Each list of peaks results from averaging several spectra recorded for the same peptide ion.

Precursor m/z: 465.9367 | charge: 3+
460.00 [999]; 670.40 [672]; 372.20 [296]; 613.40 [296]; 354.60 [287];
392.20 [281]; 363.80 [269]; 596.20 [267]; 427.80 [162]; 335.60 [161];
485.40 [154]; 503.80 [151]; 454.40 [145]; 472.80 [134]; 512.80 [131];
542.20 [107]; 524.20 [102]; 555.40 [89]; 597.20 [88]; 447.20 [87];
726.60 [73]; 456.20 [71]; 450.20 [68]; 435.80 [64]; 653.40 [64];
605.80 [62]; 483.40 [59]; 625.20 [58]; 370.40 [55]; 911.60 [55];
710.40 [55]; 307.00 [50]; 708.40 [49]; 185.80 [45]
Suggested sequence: ANTIAAALGQIPQK
Confidence: secure
Also possible: none close
Modifications: none; Order taken from the database: A1-N2, I4-A6, A7-L8, G9-Q10, P12-K14
Ion assignments: 363.80 (b8^2+) | 372.20 (y3) | 392.20 (y7^2+ or b9^2+) | 427.80 (y8^2+) | 447.20 (b10-H2O^2+) | 454.40 (b5-NH3 or y9-H2O^2+) | 456.20 (b10^2+) | 460.00 (parent-H2O^3+) | 485.40 (y4) | 503.80 (b11-H2O^2+) | 512.80 (b11^2+) | 524.20 (b6-H2O) | 542.20 (b6) | 555.40 (y11^2+) | 605.80 (y12^2+) | 613.40 (y5 or b7) | 653.40 (y6-NH3) | 670.40 (y6) | 708.40 (b8-H2O) | 726.60 (b8) | 911.60 (b10)

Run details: The sample is from Danio rerio. These are CID spectra. MS2 resolution: low (0.5 m/z tolerance).